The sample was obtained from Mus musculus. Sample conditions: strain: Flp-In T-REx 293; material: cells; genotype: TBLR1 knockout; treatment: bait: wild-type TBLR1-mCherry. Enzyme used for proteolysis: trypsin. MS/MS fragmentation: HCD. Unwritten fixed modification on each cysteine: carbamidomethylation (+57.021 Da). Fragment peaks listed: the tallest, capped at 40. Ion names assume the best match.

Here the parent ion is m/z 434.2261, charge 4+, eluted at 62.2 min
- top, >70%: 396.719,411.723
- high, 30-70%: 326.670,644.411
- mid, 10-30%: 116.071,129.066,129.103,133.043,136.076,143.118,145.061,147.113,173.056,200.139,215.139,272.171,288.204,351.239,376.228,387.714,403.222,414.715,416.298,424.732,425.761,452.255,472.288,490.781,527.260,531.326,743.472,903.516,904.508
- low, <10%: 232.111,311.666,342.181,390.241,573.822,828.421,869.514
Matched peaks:
m/z 147.113: y_1 +K
m/z 416.298: y_3 +LR
m/z 531.326: y_4 +D
m/z 644.411: y_5 +L
m/z 743.472: y_6 +V
m/z 903.516: y_7 +C
m/z 452.255: y_7^2
m/z 573.822: y_10^2 +GSV
m/z 129.103: a_2
m/z 200.139: a_3
m/z 133.043: imm C(cam)
Proposed sequence: VGASASDGSVCVLDLRK
Posterior probability: 0.90
Calculated mass: 1732.8778 Da
Error: -1.4 ppm
Order taken from the database: V1-D7, G8-V10, L15-R16